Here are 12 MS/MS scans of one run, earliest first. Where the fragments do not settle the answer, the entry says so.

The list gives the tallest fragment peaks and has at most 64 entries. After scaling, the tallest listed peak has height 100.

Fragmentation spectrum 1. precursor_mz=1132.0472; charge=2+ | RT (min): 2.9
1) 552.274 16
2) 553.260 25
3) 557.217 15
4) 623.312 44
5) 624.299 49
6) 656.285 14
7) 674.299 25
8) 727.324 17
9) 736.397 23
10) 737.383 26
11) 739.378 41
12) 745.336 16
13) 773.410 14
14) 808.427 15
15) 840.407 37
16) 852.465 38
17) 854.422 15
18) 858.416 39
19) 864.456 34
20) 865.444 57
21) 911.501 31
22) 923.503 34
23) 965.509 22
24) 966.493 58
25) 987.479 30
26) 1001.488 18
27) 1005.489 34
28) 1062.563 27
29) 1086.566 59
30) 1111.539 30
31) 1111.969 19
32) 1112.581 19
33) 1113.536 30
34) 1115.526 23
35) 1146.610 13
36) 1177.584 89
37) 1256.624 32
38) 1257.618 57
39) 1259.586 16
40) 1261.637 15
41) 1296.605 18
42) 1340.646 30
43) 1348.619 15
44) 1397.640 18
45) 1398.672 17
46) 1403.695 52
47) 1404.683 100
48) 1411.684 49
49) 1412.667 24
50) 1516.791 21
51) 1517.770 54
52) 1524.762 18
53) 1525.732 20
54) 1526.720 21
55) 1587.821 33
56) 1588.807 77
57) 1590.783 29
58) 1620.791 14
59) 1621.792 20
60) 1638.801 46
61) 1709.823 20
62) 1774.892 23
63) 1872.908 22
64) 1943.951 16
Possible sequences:
#1 TDGDVSVALFQYTGAIAYAN[Deamidated]GK as its M+1 isotope, 90%
PTMs: deamidation on N20 | Cleavages seen: 13 of 21 | Neutral mass: 2262.080 Da (M+1 peak) | Order not shown by the fragments: T1-V5, S6-V7, Q11-Y12, N20-K22
Interpreted peaks: 553.26 y5, 557.22 b6-H2O, 624.30 y6, 656.29 b7-H2O, 674.30 b7, 727.32 b8-H2O, 737.38 y7, 745.34 b8, 808.43 y8, 840.41 b9-H2O, 858.42 b9, 865.44 y9, 966.49 y10, 987.48 b10-H2O, 1005.49 b10, 1111.54 y11-H2O, 1115.53 b11-H2O, 1257.62 y12, 1296.61 b12, 1397.64 b13, 1404.68 y13, 1517.77 y14, 1525.73 b15, 1588.81 y15, 1620.79 b16-H2O, 1621.79 b16-NH3, 1638.80 b16, 1709.82 b17, 1774.89 y17, 1872.91 b18, 1943.95 b19

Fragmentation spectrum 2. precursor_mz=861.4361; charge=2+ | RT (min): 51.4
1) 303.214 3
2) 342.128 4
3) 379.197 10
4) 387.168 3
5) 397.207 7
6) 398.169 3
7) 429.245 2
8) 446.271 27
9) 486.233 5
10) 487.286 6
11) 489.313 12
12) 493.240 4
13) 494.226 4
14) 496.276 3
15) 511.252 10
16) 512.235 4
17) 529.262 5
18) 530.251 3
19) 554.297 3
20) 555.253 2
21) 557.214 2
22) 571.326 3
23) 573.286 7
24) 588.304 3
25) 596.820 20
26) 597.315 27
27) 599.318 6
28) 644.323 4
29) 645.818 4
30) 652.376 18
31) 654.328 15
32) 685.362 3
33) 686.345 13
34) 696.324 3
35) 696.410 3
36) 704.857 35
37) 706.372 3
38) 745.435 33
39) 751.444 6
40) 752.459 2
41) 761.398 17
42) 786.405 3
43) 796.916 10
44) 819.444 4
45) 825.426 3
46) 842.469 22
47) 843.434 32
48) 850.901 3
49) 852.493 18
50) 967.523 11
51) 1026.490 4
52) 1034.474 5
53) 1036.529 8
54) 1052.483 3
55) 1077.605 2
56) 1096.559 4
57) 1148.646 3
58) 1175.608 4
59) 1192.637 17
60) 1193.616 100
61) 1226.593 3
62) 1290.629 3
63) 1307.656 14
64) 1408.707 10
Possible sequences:
#1 Q[Deamidated]AITNPEN[Deamidated]TVYSVKR, 99%
PTMs: deamidation on Q1 and deamidation on N8 | Cleavages seen: 12 of 14 | Neutral mass: 1720.858 Da | Order not shown by the fragments: S12-V13, K14-R15
Interpreted peaks: 303.21 y2, 342.13 internal PEN[Deamidated], 397.21 b4-H2O, 489.31 y4, 511.25 b5-H2O, 512.24 b5-NH3, 529.26 b5, 588.30 y10-H2O++, 597.32 y10++, 645.82 y11-NH3++, 652.38 y5, 654.33 y11++, 704.86 y12++, 751.44 y6, 761.40 y13++, 796.92 y14++, 852.49 y7, 967.52 y8, 1052.48 b10-H2O, 1096.56 y9, 1175.61 y10-H2O, 1193.62 y10, 1290.63 y11-NH3, 1307.66 y11, 1408.71 y12

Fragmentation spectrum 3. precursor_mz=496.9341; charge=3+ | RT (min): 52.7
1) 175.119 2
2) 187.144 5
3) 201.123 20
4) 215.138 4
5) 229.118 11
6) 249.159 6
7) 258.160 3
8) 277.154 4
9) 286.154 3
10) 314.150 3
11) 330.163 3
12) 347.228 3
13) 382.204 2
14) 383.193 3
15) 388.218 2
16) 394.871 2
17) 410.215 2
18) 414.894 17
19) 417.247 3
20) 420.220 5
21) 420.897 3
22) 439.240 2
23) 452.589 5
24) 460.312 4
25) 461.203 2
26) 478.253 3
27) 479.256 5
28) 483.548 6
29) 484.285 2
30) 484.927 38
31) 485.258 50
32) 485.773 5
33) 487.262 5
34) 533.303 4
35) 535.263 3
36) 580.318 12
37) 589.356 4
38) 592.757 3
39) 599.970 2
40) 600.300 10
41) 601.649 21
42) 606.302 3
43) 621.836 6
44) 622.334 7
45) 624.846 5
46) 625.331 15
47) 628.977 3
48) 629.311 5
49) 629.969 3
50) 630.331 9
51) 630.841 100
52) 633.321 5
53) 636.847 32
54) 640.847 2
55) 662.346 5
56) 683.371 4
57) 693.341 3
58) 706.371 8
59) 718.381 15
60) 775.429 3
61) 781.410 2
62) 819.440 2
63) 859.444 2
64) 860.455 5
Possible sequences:
#1 DLTQKANQ[Deamidated]ELLSK, 15%
#2 DLTQ[Deamidated]KANQELLSK, 10%
#3 DLTQKAN[Deamidated]QELLSK, 10%
Neutral mass: 1487.780 Da
Interpreted peaks (best match): 201.12 a2, 229.12 b2, 330.16 b3, 347.23 y3, 420.90 y11+++, 460.31 y4, 485.26 internal Q[Deamidated]ELL, 580.32 y10++, 589.36 y5, 621.84 y11-H2O++, 622.33 y11-NH3++, 630.84 y11++

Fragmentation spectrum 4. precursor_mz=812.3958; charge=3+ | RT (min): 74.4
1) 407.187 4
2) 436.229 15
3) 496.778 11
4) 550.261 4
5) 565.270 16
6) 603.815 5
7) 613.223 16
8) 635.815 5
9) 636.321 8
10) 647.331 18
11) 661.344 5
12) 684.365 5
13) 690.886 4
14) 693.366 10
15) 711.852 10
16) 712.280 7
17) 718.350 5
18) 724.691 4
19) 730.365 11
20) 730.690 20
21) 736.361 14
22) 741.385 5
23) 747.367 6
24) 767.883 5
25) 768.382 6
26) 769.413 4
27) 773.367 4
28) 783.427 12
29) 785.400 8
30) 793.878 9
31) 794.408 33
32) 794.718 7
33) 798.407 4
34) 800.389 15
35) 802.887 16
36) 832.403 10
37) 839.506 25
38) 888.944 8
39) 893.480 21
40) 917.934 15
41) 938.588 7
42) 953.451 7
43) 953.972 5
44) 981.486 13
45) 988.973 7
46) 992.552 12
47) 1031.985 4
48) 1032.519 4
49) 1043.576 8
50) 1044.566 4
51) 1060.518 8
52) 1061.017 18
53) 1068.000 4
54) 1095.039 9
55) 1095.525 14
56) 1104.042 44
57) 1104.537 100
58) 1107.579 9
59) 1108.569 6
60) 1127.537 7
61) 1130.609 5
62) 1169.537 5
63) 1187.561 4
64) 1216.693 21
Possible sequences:
#1 VQ[Deamidated]SGTGQIQ[Deamidated]VNDRPLEEYFPR, 80%
Neutral mass: 2434.166 Da
Interpreted peaks: 565.27 y4-NH3, 603.82 y9++, 718.35 y11++, 736.36 y19+++, 767.88 y12++, 768.38 y12++ isotope, 798.41 b15++, 832.40 y13++, 888.94 y14++, 981.49 y16++, 1032.52 y8-H2O, 1060.52 y18++, 1061.02 y18++ isotope, 1095.04 y19-H2O++, 1095.53 y19-NH3++, 1104.04 y19++, 1104.54 y19++ isotope

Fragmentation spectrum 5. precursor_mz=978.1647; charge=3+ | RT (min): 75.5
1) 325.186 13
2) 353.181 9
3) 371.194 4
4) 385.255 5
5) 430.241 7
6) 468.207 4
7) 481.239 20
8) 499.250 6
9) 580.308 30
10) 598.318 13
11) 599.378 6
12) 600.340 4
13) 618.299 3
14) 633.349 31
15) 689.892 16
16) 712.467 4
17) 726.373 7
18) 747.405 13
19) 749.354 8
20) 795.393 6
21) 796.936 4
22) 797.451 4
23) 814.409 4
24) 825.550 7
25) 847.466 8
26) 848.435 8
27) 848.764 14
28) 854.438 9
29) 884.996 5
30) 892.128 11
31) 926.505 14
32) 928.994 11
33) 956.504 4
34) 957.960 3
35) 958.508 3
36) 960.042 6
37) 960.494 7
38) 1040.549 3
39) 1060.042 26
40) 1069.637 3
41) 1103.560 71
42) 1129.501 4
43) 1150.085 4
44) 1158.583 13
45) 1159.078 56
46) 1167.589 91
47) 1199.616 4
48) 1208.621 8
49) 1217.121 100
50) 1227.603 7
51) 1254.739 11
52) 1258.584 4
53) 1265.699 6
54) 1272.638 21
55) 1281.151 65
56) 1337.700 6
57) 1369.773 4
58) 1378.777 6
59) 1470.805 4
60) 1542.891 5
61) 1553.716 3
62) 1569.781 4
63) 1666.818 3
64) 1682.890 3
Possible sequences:
#1 EGAIQVQSFDYTVDLPKNPQTGLPTGR as its M+1 isotope, 99%
PTMs: none | Cleavages seen: 16 of 26 | Neutral mass: 2931.472 Da (M+1 peak) | Order not shown by the fragments: E1-A3, F9-D10, P16-K17, P19-T21, G22-L23, P24-R27
Interpreted peaks: 353.18 b4-H2O, 371.19 b4, 430.24 y4, 481.24 b5-H2O, 499.25 b5, 580.31 b6-H2O, 598.32 b6, 600.34 y6, 633.35 y12++, 689.89 y13++, 726.37 b7, 747.41 y14++, 795.39 b8-H2O, 796.94 y15++, 847.47 y16++, 892.13 y24+++, 926.51 y9, 928.99 y17++, 1040.55 y10, 1060.04 y19++, 1103.56 y20++, 1158.58 y21-H2O++, 1159.08 y21-NH3++, 1167.59 y21++, 1208.62 y22-NH3++, 1217.12 y22++, 1265.70 y12, 1272.64 y23-NH3++, 1281.15 y23++, 1337.70 y24++, 1378.78 y13, 1553.72 b14

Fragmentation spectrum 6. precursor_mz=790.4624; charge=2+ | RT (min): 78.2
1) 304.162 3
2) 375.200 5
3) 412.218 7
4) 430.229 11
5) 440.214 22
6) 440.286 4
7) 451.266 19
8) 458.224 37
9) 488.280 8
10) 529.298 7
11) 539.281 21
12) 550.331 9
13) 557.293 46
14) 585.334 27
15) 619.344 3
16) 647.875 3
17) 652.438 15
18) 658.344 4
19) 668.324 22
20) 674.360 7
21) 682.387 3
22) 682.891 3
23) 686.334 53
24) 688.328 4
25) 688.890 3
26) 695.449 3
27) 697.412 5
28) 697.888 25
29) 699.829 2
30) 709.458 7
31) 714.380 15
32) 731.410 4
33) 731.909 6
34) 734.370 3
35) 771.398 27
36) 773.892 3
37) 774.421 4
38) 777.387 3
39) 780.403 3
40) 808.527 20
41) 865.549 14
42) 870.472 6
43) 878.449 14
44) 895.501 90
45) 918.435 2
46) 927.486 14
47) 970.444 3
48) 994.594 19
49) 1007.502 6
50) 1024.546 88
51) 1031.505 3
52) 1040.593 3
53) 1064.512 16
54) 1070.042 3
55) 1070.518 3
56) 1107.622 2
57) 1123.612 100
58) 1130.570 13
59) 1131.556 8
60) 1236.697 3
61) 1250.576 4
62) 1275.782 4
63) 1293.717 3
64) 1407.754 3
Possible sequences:
#1 LLVAAAIGVGEPAIER as its M+1 isotope, 99%
PTMs: none | Cleavages seen: 7 of 15 | Neutral mass: 1578.910 Da (M+1 peak) | Order not shown by the fragments: L1-I7, A13-I14, E15-R16
Interpreted peaks: 304.16 y2, 488.28 y4, 585.33 y5, 652.44 b7, 709.46 b8, 714.38 y6, 771.40 y7, 808.53 b9, 865.55 b10, 870.47 y8, 927.49 y9, 994.59 b11, 1275.78 b14

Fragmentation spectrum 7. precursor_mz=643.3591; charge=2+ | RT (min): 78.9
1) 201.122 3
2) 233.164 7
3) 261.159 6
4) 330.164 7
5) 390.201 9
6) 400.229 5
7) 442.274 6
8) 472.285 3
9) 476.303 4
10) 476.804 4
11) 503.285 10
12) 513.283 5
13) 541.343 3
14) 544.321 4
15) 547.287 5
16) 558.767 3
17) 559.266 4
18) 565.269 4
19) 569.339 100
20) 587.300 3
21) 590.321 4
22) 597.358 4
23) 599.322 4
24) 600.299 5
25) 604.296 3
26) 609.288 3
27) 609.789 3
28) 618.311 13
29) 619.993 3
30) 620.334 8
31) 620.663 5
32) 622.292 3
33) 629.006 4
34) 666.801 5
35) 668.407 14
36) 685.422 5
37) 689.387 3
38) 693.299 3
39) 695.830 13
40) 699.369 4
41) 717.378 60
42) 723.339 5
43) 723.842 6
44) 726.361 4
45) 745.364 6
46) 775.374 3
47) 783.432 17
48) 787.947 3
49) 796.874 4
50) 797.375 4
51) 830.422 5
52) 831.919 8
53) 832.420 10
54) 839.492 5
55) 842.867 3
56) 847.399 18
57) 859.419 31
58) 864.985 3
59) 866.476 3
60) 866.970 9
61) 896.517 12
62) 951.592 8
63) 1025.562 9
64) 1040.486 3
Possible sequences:
#1 FLQ[Deamidated]LDVPPSLR, 99%
PTMs: deamidation on Q3 | Cleavages seen: 6 of 10 | Neutral mass: 1284.704 Da | Order not shown by the fragments: F1-L2, P8-R11
Interpreted peaks: 201.12 internal SL, 233.16 a2, 261.16 b2, 390.20 b3, 472.29 y4, 503.29 b4, 513.28 y9++, 569.34 y5, 600.30 b5-H2O, 618.31 b5, 668.41 y6, 689.39 a6, 699.37 b6-H2O, 717.38 b6, 783.43 y7, 896.52 y8, 1025.56 y9

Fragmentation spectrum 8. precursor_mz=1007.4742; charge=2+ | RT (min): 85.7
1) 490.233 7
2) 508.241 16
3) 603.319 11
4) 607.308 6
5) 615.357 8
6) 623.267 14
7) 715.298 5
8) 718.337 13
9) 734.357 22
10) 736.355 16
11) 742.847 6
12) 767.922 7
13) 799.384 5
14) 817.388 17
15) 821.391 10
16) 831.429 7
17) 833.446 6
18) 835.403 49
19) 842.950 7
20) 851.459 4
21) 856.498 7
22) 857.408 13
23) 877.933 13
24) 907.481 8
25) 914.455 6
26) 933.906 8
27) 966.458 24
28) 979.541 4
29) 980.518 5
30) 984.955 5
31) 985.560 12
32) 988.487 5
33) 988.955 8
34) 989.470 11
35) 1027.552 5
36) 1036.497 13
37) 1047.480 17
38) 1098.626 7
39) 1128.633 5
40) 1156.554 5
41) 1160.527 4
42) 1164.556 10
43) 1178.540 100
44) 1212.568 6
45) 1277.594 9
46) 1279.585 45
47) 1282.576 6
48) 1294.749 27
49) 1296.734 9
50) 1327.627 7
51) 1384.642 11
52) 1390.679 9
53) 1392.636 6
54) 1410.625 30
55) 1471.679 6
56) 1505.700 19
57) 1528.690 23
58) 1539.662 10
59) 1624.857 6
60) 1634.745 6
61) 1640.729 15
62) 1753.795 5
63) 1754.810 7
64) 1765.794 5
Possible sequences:
#1 KMLTEMTPDMVIDEMTK as its M+1 isotope, 99%
PTMs: none | Cleavages seen: 14 of 16 | Neutral mass: 2012.934 Da (M+1 peak) | Order not shown by the fragments: K1-M2, P8-D9
Interpreted peaks: 490.23 y4-H2O, 508.24 y4, 603.32 b5, 623.27 y5, 718.34 y6-H2O, 734.36 b6, 736.36 y6, 817.39 b7-H2O, 835.40 b7, 914.46 b8-H2O, 933.91 b16++, 966.46 y8, 1047.48 b9, 1160.53 b10-H2O, 1178.54 b10, 1277.59 b11, 1279.59 y11, 1390.68 b12, 1392.64 y12-H2O, 1410.63 y12, 1505.70 b13, 1539.66 y13, 1634.75 b14, 1640.73 y14, 1753.80 y15, 1754.81 y15 isotope, 1765.79 b15

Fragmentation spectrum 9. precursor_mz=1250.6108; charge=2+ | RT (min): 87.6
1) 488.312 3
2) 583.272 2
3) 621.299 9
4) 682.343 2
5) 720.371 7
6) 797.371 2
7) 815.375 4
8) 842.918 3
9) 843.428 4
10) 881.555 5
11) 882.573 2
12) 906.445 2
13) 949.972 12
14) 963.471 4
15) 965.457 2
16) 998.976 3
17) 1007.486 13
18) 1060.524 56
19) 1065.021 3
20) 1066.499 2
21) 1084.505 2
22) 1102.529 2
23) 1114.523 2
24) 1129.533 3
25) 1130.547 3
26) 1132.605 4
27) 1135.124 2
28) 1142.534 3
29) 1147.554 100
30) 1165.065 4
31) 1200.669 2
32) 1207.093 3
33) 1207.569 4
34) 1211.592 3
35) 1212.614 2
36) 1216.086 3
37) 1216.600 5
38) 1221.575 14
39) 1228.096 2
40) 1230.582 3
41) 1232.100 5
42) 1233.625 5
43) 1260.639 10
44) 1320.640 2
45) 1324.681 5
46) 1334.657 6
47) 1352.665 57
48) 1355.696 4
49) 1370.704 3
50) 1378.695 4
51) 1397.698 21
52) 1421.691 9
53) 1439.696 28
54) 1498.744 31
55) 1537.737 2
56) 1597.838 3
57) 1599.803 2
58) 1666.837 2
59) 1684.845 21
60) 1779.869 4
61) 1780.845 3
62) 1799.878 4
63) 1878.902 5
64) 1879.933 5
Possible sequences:
#1 GLTVDDVDSVTHISPGWVSVMER as its M+1 isotope, 99%
PTMs: none | Cleavages seen: 15 of 22 | Neutral mass: 2499.207 Da (M+1 peak) | Order not shown by the fragments: G1-L2, V4-D5, S9-V10, S19-R23
Interpreted peaks: 583.27 b6-H2O, 621.30 y5, 682.34 b7-H2O, 720.37 y6, 797.37 b8-H2O, 815.38 b8, 842.92 y15++, 906.45 y7, 949.97 y17++, 963.47 y8, 998.98 y18-NH3++, 1007.49 y18++, 1060.52 y9, 1084.51 b11-H2O, 1102.53 b11, 1114.52 y20++, 1129.53 y10-H2O, 1147.55 y10, 1165.07 y21++, 1221.58 b12-H2O, 1260.64 y11, 1334.66 b13-H2O, 1352.67 b13, 1397.70 y12, 1421.69 b14-H2O, 1439.70 b14, 1498.74 y13, 1666.84 y15-H2O, 1684.85 y15, 1779.87 b17, 1799.88 y16, 1878.90 b18

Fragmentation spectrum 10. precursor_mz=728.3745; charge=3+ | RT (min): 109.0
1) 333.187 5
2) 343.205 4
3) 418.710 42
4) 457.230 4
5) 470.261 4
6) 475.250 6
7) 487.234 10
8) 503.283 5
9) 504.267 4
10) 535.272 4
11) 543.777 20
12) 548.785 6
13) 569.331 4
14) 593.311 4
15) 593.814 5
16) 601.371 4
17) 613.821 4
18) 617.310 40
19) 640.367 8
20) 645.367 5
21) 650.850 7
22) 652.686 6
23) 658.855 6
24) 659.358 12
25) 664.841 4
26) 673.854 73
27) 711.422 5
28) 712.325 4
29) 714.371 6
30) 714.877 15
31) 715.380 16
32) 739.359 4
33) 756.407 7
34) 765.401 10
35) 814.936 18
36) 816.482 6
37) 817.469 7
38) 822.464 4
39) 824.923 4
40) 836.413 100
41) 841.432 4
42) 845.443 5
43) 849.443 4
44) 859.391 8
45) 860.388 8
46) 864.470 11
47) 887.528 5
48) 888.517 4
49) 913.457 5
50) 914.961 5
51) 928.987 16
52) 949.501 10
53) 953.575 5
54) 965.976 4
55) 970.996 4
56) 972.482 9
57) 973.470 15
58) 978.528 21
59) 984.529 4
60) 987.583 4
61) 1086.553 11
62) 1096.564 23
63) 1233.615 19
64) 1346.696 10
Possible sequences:
#1 MSEGELVNLIFLPGFSTAEK as its M+1 isotope, 90%
PTMs: none | Cleavages seen: 7 of 19 | Neutral mass: 2182.102 Da (M+1 peak) | Order not shown by the fragments: M1-N8, G14-F15, S16-K20
Interpreted peaks: 418.71 y8++, 475.25 y9++, 535.27 y5, 548.79 y10++, 739.36 y7, 836.41 y8, 860.39 b8, 949.50 y9, 973.47 b9, 1086.55 b10, 1096.56 y10, 1233.62 b11, 1346.70 b12

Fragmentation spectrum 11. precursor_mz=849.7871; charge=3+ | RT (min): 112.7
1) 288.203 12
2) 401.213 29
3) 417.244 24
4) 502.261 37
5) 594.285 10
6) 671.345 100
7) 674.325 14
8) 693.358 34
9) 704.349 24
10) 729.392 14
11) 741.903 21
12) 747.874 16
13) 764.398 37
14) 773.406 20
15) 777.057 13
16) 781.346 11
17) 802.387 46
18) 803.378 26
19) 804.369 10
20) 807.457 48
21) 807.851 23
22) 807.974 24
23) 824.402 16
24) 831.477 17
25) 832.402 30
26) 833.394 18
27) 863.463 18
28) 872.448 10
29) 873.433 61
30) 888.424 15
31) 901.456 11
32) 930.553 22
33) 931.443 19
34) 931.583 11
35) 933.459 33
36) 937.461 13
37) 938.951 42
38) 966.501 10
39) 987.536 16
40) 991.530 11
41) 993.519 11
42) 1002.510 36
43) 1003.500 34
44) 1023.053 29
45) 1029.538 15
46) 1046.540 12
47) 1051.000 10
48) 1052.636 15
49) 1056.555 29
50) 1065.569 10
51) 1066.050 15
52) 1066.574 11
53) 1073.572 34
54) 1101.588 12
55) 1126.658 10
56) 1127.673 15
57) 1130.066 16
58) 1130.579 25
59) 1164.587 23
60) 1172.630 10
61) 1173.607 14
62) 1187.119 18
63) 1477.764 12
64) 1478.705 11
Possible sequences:
#1 M[Oxidation]ITLAQIASQVGGTLIGSDGSLEIR as its M+1 isotope, 40%
Neutral mass: 2546.339 Da (M+1 peak)
Interpreted peaks: 288.20 y2, 417.24 y3, 933.46 y9, 1046.54 y10, 1073.57 b10, 1172.63 b11

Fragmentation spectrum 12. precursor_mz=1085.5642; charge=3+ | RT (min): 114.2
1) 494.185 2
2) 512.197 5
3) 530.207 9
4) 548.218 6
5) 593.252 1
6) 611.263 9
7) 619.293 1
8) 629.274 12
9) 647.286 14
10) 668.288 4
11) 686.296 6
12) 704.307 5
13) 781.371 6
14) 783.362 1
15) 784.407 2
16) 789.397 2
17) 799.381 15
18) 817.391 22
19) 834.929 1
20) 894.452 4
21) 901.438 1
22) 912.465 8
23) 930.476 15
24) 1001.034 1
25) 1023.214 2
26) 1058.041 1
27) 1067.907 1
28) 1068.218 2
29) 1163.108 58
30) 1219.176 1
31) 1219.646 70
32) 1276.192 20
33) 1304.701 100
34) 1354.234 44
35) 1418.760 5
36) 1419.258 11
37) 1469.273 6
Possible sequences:
#1 STETEVGIIPIDAIFTPINKVN[Deamidated]YFVESTR, 45%
#2 STETEVGIIPIDAIFTPIN[Deamidated]KVNYFVESTR, 40%
Neutral mass: 3253.671 Da
Interpreted peaks (best match): 530.21 b5-H2O, 548.22 b5, 619.29 a6, 629.27 b6-H2O, 647.29 b6, 686.30 b7-H2O, 704.31 b7, 784.41 y13++, 789.40 a8, 799.38 b8-H2O, 817.39 b8, 834.93 y14++, 901.44 y7, 912.47 b9-H2O, 930.48 b9, 1058.04 y18++, 1163.11 y20++, 1219.65 y21++, 1276.19 y22++, 1304.70 y23++, 1354.23 y24++, 1418.76 y25++, 1419.26 y25++ isotope, 1469.27 y26++

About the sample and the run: Protease for the digest: trypsin. Fragmentation by CID; spectra measured on LTQ Orbitrap Velos.